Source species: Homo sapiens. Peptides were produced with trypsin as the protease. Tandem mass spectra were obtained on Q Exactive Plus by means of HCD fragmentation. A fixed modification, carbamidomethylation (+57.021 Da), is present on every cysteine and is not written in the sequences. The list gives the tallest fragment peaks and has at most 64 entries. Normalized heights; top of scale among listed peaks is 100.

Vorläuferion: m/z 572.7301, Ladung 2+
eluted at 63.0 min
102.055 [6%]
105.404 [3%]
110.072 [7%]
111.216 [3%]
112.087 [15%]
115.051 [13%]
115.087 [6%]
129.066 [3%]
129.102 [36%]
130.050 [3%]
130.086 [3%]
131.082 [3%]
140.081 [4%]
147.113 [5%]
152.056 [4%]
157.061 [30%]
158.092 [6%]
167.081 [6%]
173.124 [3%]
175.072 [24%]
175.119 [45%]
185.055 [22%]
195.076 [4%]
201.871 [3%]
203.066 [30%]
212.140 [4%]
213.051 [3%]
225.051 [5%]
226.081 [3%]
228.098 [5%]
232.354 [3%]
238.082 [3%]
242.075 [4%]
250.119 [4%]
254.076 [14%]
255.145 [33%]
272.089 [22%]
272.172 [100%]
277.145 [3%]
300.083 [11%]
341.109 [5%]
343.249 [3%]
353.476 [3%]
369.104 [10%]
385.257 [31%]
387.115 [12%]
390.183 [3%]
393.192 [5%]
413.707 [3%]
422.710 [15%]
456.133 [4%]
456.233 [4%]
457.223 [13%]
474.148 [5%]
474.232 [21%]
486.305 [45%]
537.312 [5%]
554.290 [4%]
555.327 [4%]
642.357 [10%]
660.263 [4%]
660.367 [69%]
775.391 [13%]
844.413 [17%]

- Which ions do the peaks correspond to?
  175.119 (y1 +R); 272.172 (y2 +P); 385.257 (y3 +L); 486.305 (y4 +T); 660.367 (y6 +SS); 775.391 (y7 +D); 203.066 (b2 +SD); 158.092 (y1-NH3); 255.145 (y2-NH3); 555.327 (y5-H2O); 642.357 (y6-H2O); 844.413 (y8-H3PO4); 422.710 (y8-H3PO4++); 185.055 (b2-H2O); 272.089 (b3-H3PO4); 387.115 (b4-H3PO4); 474.148 (b5-H3PO4); 175.072 (a2); 112.087 (imm R-NH3)

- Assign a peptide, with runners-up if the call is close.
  {"SDS[Phospho]DSSTLPR": "99%"}

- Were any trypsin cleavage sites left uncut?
  No missed cleavages.

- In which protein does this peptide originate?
  Protein WWC3 (WWC3, Q9ULE0), residues 1049 to 1058.